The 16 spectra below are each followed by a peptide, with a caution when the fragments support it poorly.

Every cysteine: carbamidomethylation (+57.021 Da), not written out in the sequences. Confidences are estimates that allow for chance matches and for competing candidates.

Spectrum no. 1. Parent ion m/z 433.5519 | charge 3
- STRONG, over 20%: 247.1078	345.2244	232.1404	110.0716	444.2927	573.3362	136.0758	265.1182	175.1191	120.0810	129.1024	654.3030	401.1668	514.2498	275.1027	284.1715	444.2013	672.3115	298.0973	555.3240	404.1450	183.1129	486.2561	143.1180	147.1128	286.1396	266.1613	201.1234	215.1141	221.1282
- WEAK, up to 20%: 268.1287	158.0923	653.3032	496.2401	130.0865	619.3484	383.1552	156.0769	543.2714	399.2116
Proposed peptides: {"(fo)-KEDLIEVCHK": "85%", "something else": "15%"}
Mods: formylation on the N-terminus | Intensity explained: 35% | Precursor neutral mass: 1297.634 Da
What each peak is: 110.0716 Imm-H | 129.1024 a1 | 130.0865 y1-17 | 147.1128 y1 | 266.1613 y2-18 | 268.1287 b2-18 | 284.1715 y2 | 286.1396 b2 | 383.1552 b3-18 | 401.1668 b3 | 444.2013 y3 | 486.2561 a4 | 496.2401 b4-18 | 514.2498 b4 | 543.2714 y4 | 654.3030 y5-18 | 672.3115 y5

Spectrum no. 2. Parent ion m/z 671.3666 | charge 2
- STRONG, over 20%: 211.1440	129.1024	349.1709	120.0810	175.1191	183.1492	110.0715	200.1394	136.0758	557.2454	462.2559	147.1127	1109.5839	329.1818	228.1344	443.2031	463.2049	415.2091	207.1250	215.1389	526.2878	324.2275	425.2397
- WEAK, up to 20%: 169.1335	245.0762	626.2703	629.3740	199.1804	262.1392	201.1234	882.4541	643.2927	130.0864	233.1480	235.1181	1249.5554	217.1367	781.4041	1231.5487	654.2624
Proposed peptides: {"AKEPIVDELNLT": "70%", "something else": "30%"}
Precursor neutral mass: 1340.719 Da
What each peak is: 200.1394 b2 | 215.1389 y2-18 | 233.1480 y2 | 329.1818 b3 | 882.4541 b8 | 1109.5839 b10

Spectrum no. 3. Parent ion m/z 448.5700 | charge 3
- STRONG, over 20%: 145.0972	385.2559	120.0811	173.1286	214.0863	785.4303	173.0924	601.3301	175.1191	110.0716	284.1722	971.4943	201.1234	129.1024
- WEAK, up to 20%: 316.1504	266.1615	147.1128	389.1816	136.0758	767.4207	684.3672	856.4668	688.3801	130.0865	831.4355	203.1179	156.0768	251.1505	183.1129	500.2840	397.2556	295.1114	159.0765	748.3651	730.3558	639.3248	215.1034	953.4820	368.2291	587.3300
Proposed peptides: {"TATVDAPTW(kyn)IHK": "90%"}
Mods: oxidation to kynurenine on W9 | Intensity explained: 43% | Precursor neutral mass: 1342.688 Da
What each peak is: 110.0716 Imm-H | 129.1024 y1-18 | 130.0865 y1-17 | 145.0972 a2 | 147.1128 y1 | 173.0924 b2 | 266.1615 y2-18 | 284.1722 y2 | 316.1504 internal-TVD | 389.1816 internal-PTW(kyn) | 397.2556 y3 | 587.3300 y4 | 639.3248 internal-PTW(kyn)IH | 688.3801 y5 | 767.4207 y6-18 | 785.4303 y6 | 856.4668 y7 | 953.4820 y8-18 | 971.4943 y8

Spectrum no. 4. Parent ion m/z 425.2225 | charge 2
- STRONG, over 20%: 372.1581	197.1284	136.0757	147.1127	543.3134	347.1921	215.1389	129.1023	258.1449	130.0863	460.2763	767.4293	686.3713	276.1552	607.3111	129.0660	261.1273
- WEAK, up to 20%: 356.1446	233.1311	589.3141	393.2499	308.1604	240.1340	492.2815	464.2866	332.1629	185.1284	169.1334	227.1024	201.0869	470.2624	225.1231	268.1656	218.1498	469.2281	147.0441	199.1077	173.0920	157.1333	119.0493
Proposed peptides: {"EIM(ox)LAEK": "90%"}
Mods: oxidation on M3 | Intensity explained: 61% | Precursor neutral mass: 848.430 Da
What each peak is: 129.1023 y1-18 | 130.0863 y1-17 | 147.1127 y1 | 157.1333 internal-LA-28 | 173.0920 internal-AE-28 | 185.1284 internal-LA | 201.0869 internal-AE | 215.1389 a2 | 225.1231 b2-18 | 233.1311 internal-IM(ox)-28 | 258.1449 y2-18 | 261.1273 internal-IM(ox) | 276.1552 y2 | 332.1629 internal-M(ox)LA | 347.1921 y3 | 372.1581 b3-18 | 460.2763 y4 | 543.3134 y5-64 | 607.3111 y5

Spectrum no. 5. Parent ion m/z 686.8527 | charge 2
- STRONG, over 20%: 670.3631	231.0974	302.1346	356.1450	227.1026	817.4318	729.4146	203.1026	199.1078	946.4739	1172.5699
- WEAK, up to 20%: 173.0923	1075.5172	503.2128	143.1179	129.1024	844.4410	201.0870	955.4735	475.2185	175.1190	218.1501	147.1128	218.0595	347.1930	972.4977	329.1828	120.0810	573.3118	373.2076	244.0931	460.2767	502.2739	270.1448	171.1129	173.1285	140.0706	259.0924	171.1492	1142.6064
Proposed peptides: {"TEAVQDPTAIEAK": "99%"}
Mods: none | Intensity explained: 37% | Precursor neutral mass: 1371.691 Da
What each peak is: 129.1024 y1-18 | 147.1128 y1 | 203.1026 a2 | 218.1501 y2 | 231.0974 b2 | 270.1448 internal-PTA | 302.1346 b3 | 329.1828 y3-18 | 347.1930 y3 | 460.2767 y4 | 729.4146 y7 | 844.4410 y8 | 955.4735 y9-17 | 972.4977 y9 | 1142.6064 y11

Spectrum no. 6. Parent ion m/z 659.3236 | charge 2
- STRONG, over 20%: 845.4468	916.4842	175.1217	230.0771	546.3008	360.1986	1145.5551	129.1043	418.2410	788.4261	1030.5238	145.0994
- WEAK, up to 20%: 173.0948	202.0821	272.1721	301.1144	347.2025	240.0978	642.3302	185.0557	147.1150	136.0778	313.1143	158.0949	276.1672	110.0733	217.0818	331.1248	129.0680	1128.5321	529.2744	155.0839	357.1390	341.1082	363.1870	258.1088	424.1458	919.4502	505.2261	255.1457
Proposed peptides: {"ATN(deam)NAGEIQAATR": "95%"}
Mods: deamidation on N3 | Intensity explained: 75% | Precursor neutral mass: 1316.633 Da
What each peak is: 145.0994 a2 | 155.0839 b2-18 | 158.0949 y1-17 | 173.0948 b2 | 175.1217 y1 | 202.0821 internal-N(deam)N-28 | 217.0818 internal-TN(deam) | 230.0771 internal-N(deam)N | 240.0978 internal-AGE-18 | 258.1088 internal-AGE | 276.1672 y2 | 301.1144 internal-N(deam)NA | 313.1143 internal-TN(deam)N-18 | 331.1248 internal-TN(deam)N | 347.2025 y3 | 418.2410 y4 | 529.2744 y5-17 | 546.3008 y5 | 788.4261 y7 | 845.4468 y8 | 916.4842 y9 | 1030.5238 y10 | 1128.5321 y11-17 | 1145.5551 y11

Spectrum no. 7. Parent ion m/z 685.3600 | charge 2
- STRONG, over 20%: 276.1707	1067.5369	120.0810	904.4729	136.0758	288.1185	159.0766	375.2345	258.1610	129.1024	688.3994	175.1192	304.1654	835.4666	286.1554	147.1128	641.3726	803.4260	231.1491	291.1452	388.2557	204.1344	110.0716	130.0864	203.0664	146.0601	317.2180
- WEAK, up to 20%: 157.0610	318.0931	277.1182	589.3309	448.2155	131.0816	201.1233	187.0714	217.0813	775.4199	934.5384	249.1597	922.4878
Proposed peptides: {"TGEFVSFNVALGK via the M+1 peak": "98%"}
Mods: none | Intensity explained: 32% | Precursor neutral mass: 1368.705 Da (M+1 peak)
What each peak is: 120.0810 Imm-F | 129.1024 y1-18 | 130.0864 y1-17 | 131.0816 a2 | 147.1128 y1 | 159.0766 b2 | 204.1344 y2 | 288.1185 b3 | 317.2180 y3 | 388.2557 y4 | 448.2155 internal-VSFN | 835.4666 y8 | 934.5384 y9

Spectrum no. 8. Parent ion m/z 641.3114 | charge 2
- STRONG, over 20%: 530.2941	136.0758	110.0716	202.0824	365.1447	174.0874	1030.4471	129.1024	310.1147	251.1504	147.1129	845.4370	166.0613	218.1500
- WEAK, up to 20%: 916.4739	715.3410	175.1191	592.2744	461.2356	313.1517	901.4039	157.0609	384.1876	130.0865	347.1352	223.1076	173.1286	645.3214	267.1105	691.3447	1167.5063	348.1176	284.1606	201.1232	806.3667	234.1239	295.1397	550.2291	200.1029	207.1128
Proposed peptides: {"NSYASLDPSQAK via the M+1 peak": "99%"}
Mods: none | Intensity explained: 58% | Precursor neutral mass: 1280.608 Da (M+1 peak)
What each peak is: 129.1024 y1-18 | 130.0865 y1-17 | 136.0758 Imm-Y | 147.1129 y1 | 174.0874 a2 | 200.1029 internal-QA | 201.1232 y2-17 | 202.0824 b2 | 218.1500 y2 | 295.1397 internal-PSQ-18 | 313.1517 internal-PSQ | 347.1352 b3-18 | 348.1176 b3-17 | 365.1447 b3 | 384.1876 internal-PSQA | 530.2941 y5 | 645.3214 y6 | 845.4370 y8 | 916.4739 y9

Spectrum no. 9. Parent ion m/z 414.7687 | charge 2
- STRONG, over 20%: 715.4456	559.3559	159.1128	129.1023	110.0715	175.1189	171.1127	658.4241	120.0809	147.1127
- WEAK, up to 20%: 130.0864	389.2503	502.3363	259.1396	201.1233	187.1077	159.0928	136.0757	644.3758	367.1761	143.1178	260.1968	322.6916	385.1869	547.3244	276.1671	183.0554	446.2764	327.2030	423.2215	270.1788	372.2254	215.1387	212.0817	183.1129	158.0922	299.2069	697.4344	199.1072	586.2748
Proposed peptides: {"LGVGLITR": "35%", "IGVGLLTR": "30%", "IGVGLITR": "30%"}
Precursor neutral mass: 827.523 Da
What each peak is (top candidate): 143.1178 a2 | 158.0922 y1-17 | 171.1127 b2 | 175.1189 y1 | 215.1387 internal-IT | 259.1396 y2-17 | 270.1788 b3 | 276.1671 y2 | 299.2069 a4 | 327.2030 b4 | 372.2254 y3-17 | 389.2503 y3 | 502.3363 y4 | 559.3559 y5 | 658.4241 y6 | 697.4344 y7-18 | 715.4456 y7

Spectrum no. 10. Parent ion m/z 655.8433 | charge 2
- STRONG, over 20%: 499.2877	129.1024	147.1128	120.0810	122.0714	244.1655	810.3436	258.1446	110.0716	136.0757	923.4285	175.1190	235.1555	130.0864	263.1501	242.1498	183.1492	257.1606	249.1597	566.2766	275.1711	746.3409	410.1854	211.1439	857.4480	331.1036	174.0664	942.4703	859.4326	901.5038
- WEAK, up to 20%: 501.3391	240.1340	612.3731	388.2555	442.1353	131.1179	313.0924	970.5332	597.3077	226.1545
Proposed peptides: {"(fo)-HLMGVEDLLQK": "75%", "something else": "25%"}
Precursor neutral mass: 1309.672 Da
What each peak is: 110.0716 Imm-H | 129.1024 y1-18 | 130.0864 y1-17 | 147.1128 y1 | 257.1606 y2-18 | 258.1446 y2-17 | 275.1711 y2 | 388.2555 y3 | 410.1854 b3 | 501.3391 y4 | 566.2766 b5 | 810.3436 b7 | 901.5038 y8 | 923.4285 b8

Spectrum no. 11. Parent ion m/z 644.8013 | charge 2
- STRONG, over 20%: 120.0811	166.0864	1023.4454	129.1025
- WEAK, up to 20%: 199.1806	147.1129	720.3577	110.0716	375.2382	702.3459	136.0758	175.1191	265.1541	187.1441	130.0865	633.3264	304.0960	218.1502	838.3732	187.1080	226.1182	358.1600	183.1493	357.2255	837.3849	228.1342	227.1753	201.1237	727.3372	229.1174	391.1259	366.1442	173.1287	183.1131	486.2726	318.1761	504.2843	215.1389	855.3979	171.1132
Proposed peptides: {"KFVEESMGDVF via the M+1 peak": "99%"}
Mods: none | Intensity explained: 62% | Protein: Replication factor C subunit 3 (LOC118276101, A0A2H1VET7) | Precursor neutral mass: 1287.588 Da (M+1 peak)
What each peak is: 120.0811 Imm-F | 166.0864 y1 | 201.1237 internal-VE-28 | 229.1174 internal-VE | 265.1541 y2 | 304.0960 internal-MGD | 357.2255 b3-18 | 358.1600 internal-VEE | 375.2382 b3 | 391.1259 internal-SMGD | 486.2726 b4-18 | 504.2843 b4 | 633.3264 b5 | 702.3459 b6-18 | 720.3577 b6 | 1023.4454 b9

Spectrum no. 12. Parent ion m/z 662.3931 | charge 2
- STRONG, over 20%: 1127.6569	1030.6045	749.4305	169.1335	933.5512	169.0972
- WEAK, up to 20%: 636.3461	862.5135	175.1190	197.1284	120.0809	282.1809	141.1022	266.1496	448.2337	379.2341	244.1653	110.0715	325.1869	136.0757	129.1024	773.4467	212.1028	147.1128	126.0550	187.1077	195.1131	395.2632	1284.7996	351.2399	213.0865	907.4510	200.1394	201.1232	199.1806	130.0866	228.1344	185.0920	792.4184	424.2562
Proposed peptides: {"PVPPAILSQFVR": "99%"}
Mods: none | Intensity explained: 79% | Precursor neutral mass: 1322.772 Da
What each peak is: 120.0809 Imm-F | 141.1022 internal-PA-28 | 169.0972 internal-PA | 169.1335 a2 | 175.1190 y1 | 195.1131 internal-PP | 197.1284 b2 | 201.1232 internal-LS | 266.1496 internal-PPA | 282.1809 internal-PAI | 379.2341 internal-PPAI | 395.2632 internal-PAIL | 636.3461 y5 | 749.4305 y6 | 862.5135 y7 | 933.5512 y8 | 1030.6045 y9 | 1127.6569 y10

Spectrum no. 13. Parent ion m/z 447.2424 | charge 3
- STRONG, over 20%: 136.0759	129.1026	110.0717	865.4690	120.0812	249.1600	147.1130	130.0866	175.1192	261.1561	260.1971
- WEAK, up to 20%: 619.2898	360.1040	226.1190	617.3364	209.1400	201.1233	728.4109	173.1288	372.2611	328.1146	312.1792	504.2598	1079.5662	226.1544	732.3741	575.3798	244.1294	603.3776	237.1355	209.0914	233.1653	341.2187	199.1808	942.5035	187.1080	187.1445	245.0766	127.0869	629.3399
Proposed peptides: {"HVRPLFDVN(deam)NK": "95%"}
Mods: deamidation on N9 | Intensity explained: 51% | Precursor neutral mass: 1338.705 Da
What each peak is: 110.0717 Imm-H | 120.0812 Imm-F | 129.1026 y1-18 | 130.0866 y1-17 | 147.1130 y1 | 209.1400 a2 | 237.1355 b2 | 244.1294 y2-17 | 261.1561 y2 | 575.3798 a5 | 603.3776 b5 | 865.4690 b7 | 1079.5662 b9

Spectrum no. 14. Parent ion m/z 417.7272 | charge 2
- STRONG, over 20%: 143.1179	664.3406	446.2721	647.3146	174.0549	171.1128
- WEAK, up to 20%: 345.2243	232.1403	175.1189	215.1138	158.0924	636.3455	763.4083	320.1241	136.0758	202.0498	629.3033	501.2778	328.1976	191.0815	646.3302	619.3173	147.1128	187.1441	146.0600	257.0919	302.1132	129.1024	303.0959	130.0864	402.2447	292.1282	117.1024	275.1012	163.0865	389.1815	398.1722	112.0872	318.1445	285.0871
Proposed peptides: {"AVW(diox)TLGR": "90%"}
Mods: dioxidation on W3 | Intensity explained: 79% | Precursor neutral mass: 833.440 Da
What each peak is: 112.0872 Imm-R-17 | 143.1179 a2 | 158.0924 y1-17 | 171.1128 b2 | 175.1189 y1 | 215.1138 y2-17 | 232.1403 y2 | 292.1282 internal-W(diox)T-28 | 302.1132 internal-W(diox)T-18 | 318.1445 internal-VW(diox) | 320.1241 internal-W(diox)T | 328.1976 y3-17 | 345.2243 y3 | 389.1815 b3 | 446.2721 y4 | 646.3302 y5-18 | 647.3146 y5-17 | 664.3406 y5 | 763.4083 y6

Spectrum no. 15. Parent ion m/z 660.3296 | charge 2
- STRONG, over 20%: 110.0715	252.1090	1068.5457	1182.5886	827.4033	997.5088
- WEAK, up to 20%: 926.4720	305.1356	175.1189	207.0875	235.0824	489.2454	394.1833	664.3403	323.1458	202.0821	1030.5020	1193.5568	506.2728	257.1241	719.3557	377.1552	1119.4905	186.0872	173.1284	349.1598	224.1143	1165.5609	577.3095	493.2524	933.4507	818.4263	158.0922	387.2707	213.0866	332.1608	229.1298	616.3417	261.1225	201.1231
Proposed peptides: {"HNAAVYSAPYAR": "99%"}
Mods: none | Intensity explained: 83% | Precursor neutral mass: 1318.645 Da
What each peak is: 110.0715 Imm-H | 158.0922 y1-17 | 175.1189 y1 | 186.0872 internal-NA | 224.1143 a2 | 229.1298 y2-17 | 235.0824 b2-17 | 252.1090 b2 | 257.1241 internal-NAA | 261.1225 internal-PY | 305.1356 b3-18 | 323.1458 b3 | 332.1608 internal-APY | 377.1552 b4-17 | 394.1833 b4 | 489.2454 y4-17 | 493.2524 b5 | 506.2728 y4 | 577.3095 y5 | 664.3403 y6 | 827.4033 y7 | 926.4720 y8 | 997.5088 y9 | 1068.5457 y10 | 1165.5609 y11-17 | 1182.5886 y11

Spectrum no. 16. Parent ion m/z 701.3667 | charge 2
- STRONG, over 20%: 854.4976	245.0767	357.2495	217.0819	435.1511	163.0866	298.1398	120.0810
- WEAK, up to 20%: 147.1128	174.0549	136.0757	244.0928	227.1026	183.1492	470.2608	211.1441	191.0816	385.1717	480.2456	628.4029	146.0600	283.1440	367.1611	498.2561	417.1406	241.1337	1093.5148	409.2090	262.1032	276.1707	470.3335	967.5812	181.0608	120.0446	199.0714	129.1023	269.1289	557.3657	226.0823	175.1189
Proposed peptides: {"DEW(kyn)LPEASLPIK": "90%"}
Mods: oxidation to kynurenine on W3 | Intensity explained: 68% | Precursor neutral mass: 1400.719 Da
What each peak is: 129.1023 y1-18 | 147.1128 y1 | 183.1492 internal-LP-28 | 211.1441 internal-LP | 217.0819 a2 | 227.1026 internal-PE | 245.0767 b2 | 298.1398 internal-PEA | 357.2495 y3 | 385.1717 internal-PEAS | 417.1406 b3-18 | 435.1511 b3 | 470.3335 y4 | 498.2561 internal-PEASL | 557.3657 y5 | 628.4029 y6 | 854.4976 y8 | 967.5812 y9

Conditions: Species in the dataset: Spodoptera frugiperda and Trichoplusia ni. The digesting enzyme was trypsin. Where isotope peaks gave a fragment's charge, it was converted to its singly charged m/z.